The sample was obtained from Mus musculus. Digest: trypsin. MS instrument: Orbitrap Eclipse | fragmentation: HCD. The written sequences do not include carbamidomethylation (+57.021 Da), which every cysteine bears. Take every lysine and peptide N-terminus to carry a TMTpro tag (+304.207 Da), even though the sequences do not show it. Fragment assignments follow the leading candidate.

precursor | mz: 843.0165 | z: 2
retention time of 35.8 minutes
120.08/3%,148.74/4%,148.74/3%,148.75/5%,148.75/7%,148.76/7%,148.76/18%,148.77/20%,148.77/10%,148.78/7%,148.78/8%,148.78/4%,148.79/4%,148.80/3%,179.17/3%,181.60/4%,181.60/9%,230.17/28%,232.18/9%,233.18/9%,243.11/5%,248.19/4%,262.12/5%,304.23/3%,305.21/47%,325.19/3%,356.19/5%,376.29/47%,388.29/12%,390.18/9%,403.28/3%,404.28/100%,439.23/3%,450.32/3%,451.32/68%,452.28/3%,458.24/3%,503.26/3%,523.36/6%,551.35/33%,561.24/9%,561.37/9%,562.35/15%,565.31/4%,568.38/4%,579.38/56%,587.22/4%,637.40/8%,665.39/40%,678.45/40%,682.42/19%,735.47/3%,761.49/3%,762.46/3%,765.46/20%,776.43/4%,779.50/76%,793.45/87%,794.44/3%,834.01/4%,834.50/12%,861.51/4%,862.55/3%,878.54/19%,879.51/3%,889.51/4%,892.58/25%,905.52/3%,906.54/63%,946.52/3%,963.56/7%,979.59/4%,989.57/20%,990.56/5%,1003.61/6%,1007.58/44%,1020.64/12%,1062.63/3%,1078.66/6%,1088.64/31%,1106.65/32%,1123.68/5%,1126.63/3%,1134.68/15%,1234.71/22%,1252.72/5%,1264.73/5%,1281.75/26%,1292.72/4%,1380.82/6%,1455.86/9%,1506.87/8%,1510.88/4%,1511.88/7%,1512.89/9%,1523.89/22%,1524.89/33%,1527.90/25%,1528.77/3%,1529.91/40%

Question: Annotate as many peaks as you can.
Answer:
  404.28 b1
  793.45 b4
  779.50 y4
  451.32 y1
  906.54 b5
  579.38 y2
  305.21 tag ion
  376.29 a1
  1007.58 b6
  665.39 b3
  678.45 y3
  551.35 b2
  1106.65 b7
  1088.64 b7-H2O
  1281.75 y8
  892.58 y5
  1234.71 b8
  765.46 a4
  989.57 b6-H2O
  878.54 a5
  562.35 y2-NH3
  1134.68 y7
  1020.64 y6
  834.50 p-NH3^2
  390.18 internal FNQ
  561.37 y2-H2O
  637.40 a3
  1003.61 y6-NH3
  523.36 a2
  1078.66 a7
  243.11 internal NQ
  990.56 b6-NH3
  356.19 internal NQI
  1264.73 y8-NH3
  262.12 internal FN
  889.51 b5-NH3
  834.01 p-H2O^2
  979.59 a6
  776.43 b4-NH3
  761.49 y4-H2O
  503.26 internal FNQI
  120.08 imm. F
  762.46 y4-NH3

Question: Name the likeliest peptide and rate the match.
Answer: VFNQITVQK
Chance of being right: 0.99

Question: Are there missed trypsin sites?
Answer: No, none.

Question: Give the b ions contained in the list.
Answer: b1, b2, b3, b4, b5, b6, b7 and b8.

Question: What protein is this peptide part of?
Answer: Epidermal growth factor receptor kinase substrate 8 (Eps8, Q08509), residues 772 to 780.